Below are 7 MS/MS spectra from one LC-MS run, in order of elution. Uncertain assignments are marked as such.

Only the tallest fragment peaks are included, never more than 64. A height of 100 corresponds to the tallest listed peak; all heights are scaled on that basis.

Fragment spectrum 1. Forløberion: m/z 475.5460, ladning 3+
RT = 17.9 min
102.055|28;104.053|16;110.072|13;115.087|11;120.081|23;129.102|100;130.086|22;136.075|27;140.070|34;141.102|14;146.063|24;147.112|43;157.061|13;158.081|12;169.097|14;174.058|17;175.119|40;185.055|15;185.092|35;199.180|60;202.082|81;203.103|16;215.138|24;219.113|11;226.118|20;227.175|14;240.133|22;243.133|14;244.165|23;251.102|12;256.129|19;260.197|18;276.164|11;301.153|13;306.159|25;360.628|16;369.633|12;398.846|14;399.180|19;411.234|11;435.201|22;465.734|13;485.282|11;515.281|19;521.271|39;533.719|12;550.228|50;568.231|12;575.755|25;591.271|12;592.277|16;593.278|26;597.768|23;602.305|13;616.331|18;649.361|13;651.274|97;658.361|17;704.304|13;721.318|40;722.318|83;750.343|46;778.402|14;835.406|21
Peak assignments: 147.112 y1 +K; 244.165 y2 +P; 616.331 y6; 597.768 y12++; 398.846 y12+++; 129.102 y1-H2O; 130.086 y1-NH3; 102.055 a1; 203.103 a2; 399.180 y12+++ isotope
Call: ETPAATEAPSSTPK plus a calcium ion in place of two protons (+37.947 Da), site not determined
Estimated probability: 40%

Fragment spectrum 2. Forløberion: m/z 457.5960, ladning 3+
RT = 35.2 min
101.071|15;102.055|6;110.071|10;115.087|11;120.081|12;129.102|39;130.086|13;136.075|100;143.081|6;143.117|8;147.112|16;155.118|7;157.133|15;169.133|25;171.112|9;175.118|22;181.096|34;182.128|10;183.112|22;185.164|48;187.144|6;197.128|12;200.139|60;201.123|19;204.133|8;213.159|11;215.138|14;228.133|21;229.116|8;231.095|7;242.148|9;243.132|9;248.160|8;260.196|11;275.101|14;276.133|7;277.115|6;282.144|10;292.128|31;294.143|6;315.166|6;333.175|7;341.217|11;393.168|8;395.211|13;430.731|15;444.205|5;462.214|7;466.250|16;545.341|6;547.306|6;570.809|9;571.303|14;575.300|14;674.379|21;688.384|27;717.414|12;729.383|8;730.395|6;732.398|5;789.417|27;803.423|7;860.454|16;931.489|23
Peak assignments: 175.118 y1 +R; 732.398 y6; 789.417 y7 +G; 395.211 y7++; 860.454 y8 +A; 430.731 y8++; 931.489 y9 +A; 466.250 y9++; 213.159 b2 +VI; 341.217 b3 +Q; 200.139 y3-NH3++; 570.809 y11-H2O++; 571.303 y11-NH3++; 185.164 a2; 242.148 VAA internal; 101.071 imm Q
Call: VIQVAAGSS[Formyl]NLKR
Estimated probability: 45%
Next best: VIQVAAGS[Formyl]SNLKR (confidence 45%)

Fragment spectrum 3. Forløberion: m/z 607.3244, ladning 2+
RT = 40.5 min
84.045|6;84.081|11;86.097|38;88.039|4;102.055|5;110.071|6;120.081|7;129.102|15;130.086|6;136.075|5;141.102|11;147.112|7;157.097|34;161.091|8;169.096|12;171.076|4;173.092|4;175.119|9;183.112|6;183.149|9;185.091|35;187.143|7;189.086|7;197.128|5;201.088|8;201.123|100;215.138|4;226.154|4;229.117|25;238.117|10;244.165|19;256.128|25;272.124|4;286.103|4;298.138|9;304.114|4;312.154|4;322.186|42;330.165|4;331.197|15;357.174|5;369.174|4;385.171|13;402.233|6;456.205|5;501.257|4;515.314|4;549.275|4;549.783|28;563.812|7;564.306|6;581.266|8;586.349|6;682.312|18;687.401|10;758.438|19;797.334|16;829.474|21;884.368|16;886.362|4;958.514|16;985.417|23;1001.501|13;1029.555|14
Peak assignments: 147.112 y1 +K; 331.197 y5++; 758.438 y6 +P; 829.474 y7 +A; 1029.555 y9 +SP[Oxidation]; 563.812 y10++ +P; 185.091 b2 +SP; 272.124 b3 +S; 385.171 b4 +P[Oxidation]; 456.205 b5 +A; 129.102 y1-H2O; 130.086 y1-NH3; 515.314 y4-NH3; 157.097 a2; 357.174 a4; 298.138 PSP[Oxidation] internal; 369.174 PSP[Oxidation]A internal; 84.045 imm E-H2O; 84.081 imm K-NH3; 102.055 imm E
Call: SPSP[Oxidation]APEKKEK
Estimated probability: 90%
Mass error: -0.6 ppm | Share of listed intensity explained: 29%

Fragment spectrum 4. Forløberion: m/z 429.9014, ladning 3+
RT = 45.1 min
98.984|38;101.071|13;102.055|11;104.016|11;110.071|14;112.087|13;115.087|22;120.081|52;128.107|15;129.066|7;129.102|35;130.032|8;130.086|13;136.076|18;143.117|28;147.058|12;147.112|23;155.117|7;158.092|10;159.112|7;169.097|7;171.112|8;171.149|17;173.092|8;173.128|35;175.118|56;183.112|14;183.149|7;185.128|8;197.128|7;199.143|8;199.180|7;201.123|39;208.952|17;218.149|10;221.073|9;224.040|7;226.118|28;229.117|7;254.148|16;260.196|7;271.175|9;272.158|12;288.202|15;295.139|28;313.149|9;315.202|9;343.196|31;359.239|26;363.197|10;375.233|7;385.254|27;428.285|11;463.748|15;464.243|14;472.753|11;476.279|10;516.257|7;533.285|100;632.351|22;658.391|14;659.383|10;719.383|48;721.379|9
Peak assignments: 175.118 y1 +R; 288.202 y2 +L; 359.239 y3 +A; 533.285 y4 +C[Propionamide]; 632.351 y5 +V; 719.383 y6 +S; 472.753 y8++ +PQ; 201.123 b2 +VT; 272.158 b3 +A; 343.196 b4 +A; 158.092 y1-NH3; 271.175 y2-NH3; 516.257 y4-NH3; 463.748 y8-H2O++; 183.112 b2-H2O; 254.148 b3-H2O; 173.128 a2; 315.202 a4; 169.097 AP internal; 173.092 TA internal; 185.128 AL internal; 226.118 PQ internal; 295.139 PQS-H2O internal; 313.149 PQS internal; 101.071 imm Q; 112.087 imm R-NH3
Call: VTAAPQSVC[Propionamide]ALR at M+1
Estimated probability: 99%
Share of listed intensity explained: 52%

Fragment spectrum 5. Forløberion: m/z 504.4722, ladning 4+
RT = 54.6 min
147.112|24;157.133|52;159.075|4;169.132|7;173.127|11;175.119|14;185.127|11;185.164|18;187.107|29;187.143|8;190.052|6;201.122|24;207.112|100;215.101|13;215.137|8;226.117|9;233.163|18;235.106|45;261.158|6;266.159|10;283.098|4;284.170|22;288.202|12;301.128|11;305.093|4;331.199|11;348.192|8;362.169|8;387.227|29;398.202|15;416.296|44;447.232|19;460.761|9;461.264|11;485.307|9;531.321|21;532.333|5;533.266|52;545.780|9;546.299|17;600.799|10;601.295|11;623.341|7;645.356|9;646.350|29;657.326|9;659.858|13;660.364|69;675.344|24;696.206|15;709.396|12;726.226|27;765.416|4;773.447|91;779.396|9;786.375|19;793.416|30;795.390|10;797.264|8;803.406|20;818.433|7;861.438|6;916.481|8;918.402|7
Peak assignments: 147.112 y1 +K; 284.170 y2 +H; 447.232 y3 +Y; 546.299 y4 +V; 675.344 y5 +E; 803.406 y6 +Q; 916.481 y7 +L; 545.780 y9++ +SS; 185.127 b2 +AI; 726.226 b8; 797.264 b9 +A; 266.159 y2-H2O; 657.326 y5-H2O; 786.375 y6-NH3; 600.799 y10-H2O++; 601.295 y10-NH3++; 157.133 a2
Call: AIGSASEGAQSSLQEVYHK plus an iron(III) ion in place of three protons (+52.911 Da), site not determined
Estimated probability: 90%

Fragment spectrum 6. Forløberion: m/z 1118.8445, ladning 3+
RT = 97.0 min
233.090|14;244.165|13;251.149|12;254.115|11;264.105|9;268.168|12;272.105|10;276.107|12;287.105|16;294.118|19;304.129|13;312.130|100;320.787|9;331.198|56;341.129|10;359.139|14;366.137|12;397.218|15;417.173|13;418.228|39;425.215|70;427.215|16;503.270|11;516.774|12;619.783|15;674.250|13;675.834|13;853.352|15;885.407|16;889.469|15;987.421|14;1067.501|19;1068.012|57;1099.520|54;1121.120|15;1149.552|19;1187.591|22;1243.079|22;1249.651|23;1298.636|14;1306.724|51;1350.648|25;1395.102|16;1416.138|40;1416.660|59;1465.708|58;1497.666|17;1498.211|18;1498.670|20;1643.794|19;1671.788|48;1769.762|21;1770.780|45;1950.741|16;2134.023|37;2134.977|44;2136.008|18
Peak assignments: 331.198 y3 +PSK; 418.228 y4 +S; 1249.651 y11; 1099.520 y19++; 1416.138 y24++; 1497.666 y25++ +Y; 359.139 b3 +SPC[Propionamide]; 341.129 b3-H2O
Call: SPC[Propionamide]YGYQWVSEEHEEAHHTAYLVFSPSK at M+2
Estimated probability: 60%

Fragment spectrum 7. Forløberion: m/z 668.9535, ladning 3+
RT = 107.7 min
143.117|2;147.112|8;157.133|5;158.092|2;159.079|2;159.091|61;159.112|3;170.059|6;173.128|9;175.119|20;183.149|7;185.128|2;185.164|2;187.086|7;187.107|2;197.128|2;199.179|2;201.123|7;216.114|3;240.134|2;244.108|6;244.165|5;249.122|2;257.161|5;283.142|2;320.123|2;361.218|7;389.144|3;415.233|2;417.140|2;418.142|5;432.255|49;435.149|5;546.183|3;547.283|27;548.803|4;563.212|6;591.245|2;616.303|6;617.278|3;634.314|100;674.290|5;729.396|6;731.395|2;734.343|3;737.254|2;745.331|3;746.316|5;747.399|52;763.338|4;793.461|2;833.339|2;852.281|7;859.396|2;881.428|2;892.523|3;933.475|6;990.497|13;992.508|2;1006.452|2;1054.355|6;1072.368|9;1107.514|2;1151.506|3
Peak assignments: 175.119 y1 +R; 361.218 y3 +SV; 432.255 y4 +A; 547.283 y5 +D; 634.314 y6 +S; 747.399 y7 +L; 933.475 y8 +W; 990.497 y9 +G; 320.123 b3 +N[Deamidated]GF; 435.149 b4 +D; 563.212 b5 +Q; 737.254 b6 +C[Propionamide]; 852.281 b7 +D; 1072.368 b9 +YG; 158.092 y1-NH3; 257.161 y2-NH3; 415.233 y4-NH3; 616.303 y6-H2O; 417.140 b4-H2O; 546.183 b5-NH3; 1054.355 b9-H2O; 159.112 SV-CO internal; 173.128 LS-CO internal; 187.107 SV internal; 201.123 LS internal; 216.114 GW-CO internal; 244.108 GW internal; 159.091 imm W
Call: N[Deamidated]GFDQC[Propionamide]DYGWLSDASVR
Estimated probability: 98%
Mass error: +3.3 ppm | Share of listed intensity explained: 78%

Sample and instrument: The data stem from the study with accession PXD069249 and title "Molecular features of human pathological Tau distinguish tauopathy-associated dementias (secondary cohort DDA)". The sample was sourced from Homo sapiens. Conditions of this sample: material: brain tissue, Brodmann area 39; extract: sarkosyl-insoluble fraction; clinical group: corticobasal degeneration. The protein sample was treated with trypsin for digestion. MS2 spectra: HCD, acquired on Q Exactive HF.